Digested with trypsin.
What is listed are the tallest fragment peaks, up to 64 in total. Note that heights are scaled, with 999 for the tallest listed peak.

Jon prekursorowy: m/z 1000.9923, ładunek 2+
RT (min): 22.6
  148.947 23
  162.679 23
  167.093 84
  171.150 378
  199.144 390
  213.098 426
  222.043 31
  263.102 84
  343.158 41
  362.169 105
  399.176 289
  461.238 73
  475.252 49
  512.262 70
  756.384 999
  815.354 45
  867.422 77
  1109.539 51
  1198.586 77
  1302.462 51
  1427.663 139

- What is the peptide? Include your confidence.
  VVFDLNDAEIEPFLWH(+57.02)
ID confidence: 0.90

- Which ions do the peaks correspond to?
  756.384 y5, 213.098 y1, 199.144 b2, 171.150 a2, 399.176 y2, 1427.663 y11, 362.169 internal VFD, 263.102 internal FD, 1198.586 y9, 867.422 y6-H2O, 461.238 b4, 512.262 y3, 1109.539 y8-H2O, 475.252 internal VFDL, 343.158 internal DLN